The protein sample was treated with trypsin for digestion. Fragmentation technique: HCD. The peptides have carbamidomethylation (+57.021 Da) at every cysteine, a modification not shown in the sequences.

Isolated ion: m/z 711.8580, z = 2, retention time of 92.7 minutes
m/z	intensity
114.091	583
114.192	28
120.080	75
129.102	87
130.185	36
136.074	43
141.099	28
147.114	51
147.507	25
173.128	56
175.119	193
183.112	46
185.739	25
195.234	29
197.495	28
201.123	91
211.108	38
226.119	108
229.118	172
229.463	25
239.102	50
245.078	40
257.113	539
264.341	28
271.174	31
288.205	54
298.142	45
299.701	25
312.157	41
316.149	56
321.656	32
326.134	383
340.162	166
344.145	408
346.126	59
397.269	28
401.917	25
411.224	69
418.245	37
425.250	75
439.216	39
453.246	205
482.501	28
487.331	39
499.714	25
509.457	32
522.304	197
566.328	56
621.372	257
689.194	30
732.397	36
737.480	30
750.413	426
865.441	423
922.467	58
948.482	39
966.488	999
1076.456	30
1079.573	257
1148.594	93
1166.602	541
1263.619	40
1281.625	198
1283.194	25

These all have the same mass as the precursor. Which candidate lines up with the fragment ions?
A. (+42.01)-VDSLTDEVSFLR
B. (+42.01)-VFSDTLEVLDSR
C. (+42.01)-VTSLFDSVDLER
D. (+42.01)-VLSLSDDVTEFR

Answer: A, (+42.01)-VDSLTDEVSFLR.

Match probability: 0.99
Marked peaks: 114.091 -> a(1), 120.080 -> Imm-F, 173.128 -> internal-SL-CO, 175.119 -> y(1), 183.112 -> internal-SL-H2O, 201.123 -> internal-SL, 229.118 -> a(2), 239.102 -> b(2)-H2O, 245.078 -> internal-DE, 257.113 -> b(2), 271.174 -> y(2)-NH3, 288.205 -> y(2), 316.149 -> a(3), 326.134 -> b(3)-H2O, 344.145 -> b(3), 346.126 -> internal-TDE, 418.245 -> y(3)-NH3, 439.216 -> b(4)-H2O, 522.304 -> y(4), 621.372 -> y(5), 732.397 -> y(6)-H2O, 750.413 -> y(6), 865.441 -> y(7), 948.482 -> y(8)-H2O, 966.488 -> y(8), 1079.573 -> y(9), 1148.594 -> y(10)-H2O, 1166.602 -> y(10), 1263.619 -> y(11)-H2O, 1281.625 -> y(11)